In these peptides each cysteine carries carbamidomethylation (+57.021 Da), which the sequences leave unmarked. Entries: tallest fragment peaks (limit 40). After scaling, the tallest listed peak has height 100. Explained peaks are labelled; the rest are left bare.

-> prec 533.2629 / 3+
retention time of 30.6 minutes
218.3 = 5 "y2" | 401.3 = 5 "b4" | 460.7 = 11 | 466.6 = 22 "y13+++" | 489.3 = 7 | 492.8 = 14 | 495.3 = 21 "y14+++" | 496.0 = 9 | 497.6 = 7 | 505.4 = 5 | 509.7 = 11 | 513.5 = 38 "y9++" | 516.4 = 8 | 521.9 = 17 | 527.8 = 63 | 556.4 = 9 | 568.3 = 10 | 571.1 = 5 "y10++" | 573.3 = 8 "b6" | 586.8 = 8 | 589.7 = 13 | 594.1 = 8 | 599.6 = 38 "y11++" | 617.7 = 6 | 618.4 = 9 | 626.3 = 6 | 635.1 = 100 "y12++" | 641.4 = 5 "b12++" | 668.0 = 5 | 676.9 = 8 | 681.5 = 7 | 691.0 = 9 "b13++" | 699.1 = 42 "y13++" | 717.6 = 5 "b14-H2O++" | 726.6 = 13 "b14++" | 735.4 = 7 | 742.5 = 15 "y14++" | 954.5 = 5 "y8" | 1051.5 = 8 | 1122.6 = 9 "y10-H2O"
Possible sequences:
1. NSKAGDAGTYRCVAK, almost certain
Theoretical neutral mass: 1596.7678 Da
Precursor error: -0.6 ppm
Bonds covered: 10 of 14
Precursor neutral mass: 1596.767 Da

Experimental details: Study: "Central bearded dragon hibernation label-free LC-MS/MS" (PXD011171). Biological source: Pogona vitticeps. Digestion of the proteins employed trypsin. The mass spectrometer was Orbitrap Fusion Lumos. Fragment m/z values are accurate only to about 0.5.